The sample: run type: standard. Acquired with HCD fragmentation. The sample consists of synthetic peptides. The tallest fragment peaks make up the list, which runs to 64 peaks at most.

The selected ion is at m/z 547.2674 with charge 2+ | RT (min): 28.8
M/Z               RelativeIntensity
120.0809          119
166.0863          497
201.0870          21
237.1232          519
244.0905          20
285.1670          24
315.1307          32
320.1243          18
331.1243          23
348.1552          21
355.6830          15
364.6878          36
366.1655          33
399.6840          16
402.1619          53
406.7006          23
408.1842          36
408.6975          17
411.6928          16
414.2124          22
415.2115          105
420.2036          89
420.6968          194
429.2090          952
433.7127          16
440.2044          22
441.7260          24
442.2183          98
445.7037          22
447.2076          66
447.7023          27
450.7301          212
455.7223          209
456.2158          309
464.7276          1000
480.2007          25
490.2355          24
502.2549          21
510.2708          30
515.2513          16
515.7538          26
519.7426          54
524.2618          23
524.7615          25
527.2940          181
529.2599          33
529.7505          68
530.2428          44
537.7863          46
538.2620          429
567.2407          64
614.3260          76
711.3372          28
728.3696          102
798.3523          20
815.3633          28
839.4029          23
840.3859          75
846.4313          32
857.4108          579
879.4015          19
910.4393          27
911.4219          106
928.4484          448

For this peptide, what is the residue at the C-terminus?
F = phenylalanine.

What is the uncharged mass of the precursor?
1092.520 Da, i.e. (m/z − 1.00728) × 2.

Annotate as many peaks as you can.
m/z 166.0863: y1 +F
m/z 237.1232: y2 +A
m/z 366.1655: y3 +E
m/z 567.2407: y5 +SN
m/z 285.1670: b2 +QR
m/z 414.2124: b3 +E
m/z 527.2940: b4 +I
m/z 614.3260: b5 +S
m/z 728.3696: b6 +N
m/z 364.6878: b6++
m/z 857.4108: b7 +E
m/z 429.2090: b7++
m/z 928.4484: b8 +A
m/z 464.7276: b8++
m/z 348.1552: y3-H2O
m/z 510.2708: b4-NH3
m/z 711.3372: b6-NH3
m/z 355.6830: b6-H2O++
m/z 839.4029: b7-H2O
m/z 840.3859: b7-NH3
m/z 420.2036: b7-H2O++
m/z 420.6968: b7-NH3++
m/z 910.4393: b8-H2O
m/z 911.4219: b8-NH3
m/z 455.7223: b8-H2O++
m/z 456.2158: b8-NH3++
m/z 538.2620: prec-H2O++
m/z 201.0870: internal-EA
m/z 244.0905: internal-NE
m/z 315.1307: internal-NEA
m/z 331.1243: internal-SNE
m/z 402.1619: internal-SNEA
m/z 120.0809: Imm-F

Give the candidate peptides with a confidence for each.
  QREISNEAF (0.99)